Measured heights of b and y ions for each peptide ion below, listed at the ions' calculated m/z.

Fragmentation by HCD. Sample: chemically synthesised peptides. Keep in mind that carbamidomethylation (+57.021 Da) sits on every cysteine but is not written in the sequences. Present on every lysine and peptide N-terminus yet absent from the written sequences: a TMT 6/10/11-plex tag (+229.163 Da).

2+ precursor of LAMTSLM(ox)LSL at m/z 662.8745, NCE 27
132.102 -- 5 y1
219.134 -- 37 y2
332.218 -- 17 y3
343.254 -- 25 b1
479.253 -- 14 y4
545.332 -- 9 b3
646.380 -- 19 b4
733.412 -- 31 b5
846.496 -- 69 b6
993.531 -- 100 b7
1106.615 -- 23 b8

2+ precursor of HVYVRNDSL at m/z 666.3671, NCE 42
110.071 -- 16 imm H
132.102 -- 7 y1
219.134 -- 10 y2
367.229 -- 100 b1
442.769 -- 20 b5^2
466.298 -- 89 b2
499.790 -- 10 b6^2
557.304 -- 69 b7^2
600.820 -- 7 b8^2
604.305 -- 10 y5
629.361 -- 64 b3
703.373 -- 11 y6
728.429 -- 25 b4
866.437 -- 32 y7
965.505 -- 49 y8

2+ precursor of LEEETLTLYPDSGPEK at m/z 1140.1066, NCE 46
343.254 -- 97 b1
376.276 -- 69 y1
472.297 -- 100 b2
601.339 -- 64 b3
602.371 -- 27 y3
659.393 -- 15 y4
730.382 -- 76 b4
746.425 -- 25 y5
831.430 -- 54 b5
861.452 -- 3 y6
944.514 -- 19 b6
958.504 -- 10 y7
1045.562 -- 9 b7
1121.568 -- 1 y8
1158.646 -- 1 b8

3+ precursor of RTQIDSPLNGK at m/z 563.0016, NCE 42
193.639 -- 2 b1^2
244.163 -- 3 b2^2
308.192 -- 9 b3^2
364.734 -- 4 b4^2
376.276 -- 13 y1
379.242 -- 2 y5^2
422.248 -- 100 b5^2
433.297 -- 38 y2
465.764 -- 18 b6^2
487.319 -- 5 b2
514.290 -- 19 b7^2
547.340 -- 58 y3
570.832 -- 5 b8^2
615.378 -- 5 b3
627.854 -- 3 b9^2
660.424 -- 17 y4
728.462 -- 3 b4
757.477 -- 12 y5
843.489 -- 22 b5
844.509 -- 15 y6
930.521 -- 7 b6
959.536 -- 2 y7
1140.657 -- 1 b8

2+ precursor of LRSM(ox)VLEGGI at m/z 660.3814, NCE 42
132.102 -- 100 y1
189.123 -- 83 y2
246.145 -- 23 y3
343.254 -- 25 b1
375.187 -- 8 y4
416.749 -- 11 b5^2
473.291 -- 13 b6^2
488.271 -- 4 y5
499.355 -- 13 b2
537.813 -- 11 b7^2
566.323 -- 7 b8^2
586.387 -- 8 b3
594.834 -- 3 b9^2
733.423 -- 4 b4
832.491 -- 4 b5

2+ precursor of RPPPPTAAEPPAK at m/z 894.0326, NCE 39
376.276 -- 18 y1
386.271 -- 61 b1
447.313 -- 3 y2
473.787 -- 2 b7^2
509.306 -- 6 b8^2
544.366 -- 15 y3
573.827 -- 4 b9^2
604.348 -- 14 y10^2
622.353 -- 6 b10^2
641.418 -- 100 y4
652.874 -- 7 y11^2
701.401 -- 13 y12^2
770.461 -- 5 y5
841.498 -- 4 y6
912.535 -- 3 y7
1017.604 -- 3 b8
1110.636 -- 2 y9
1146.647 -- 33 b9
1207.688 -- 11 y10
1304.741 -- 4 y11
1401.794 -- 16 y12
1411.790 -- 3 b12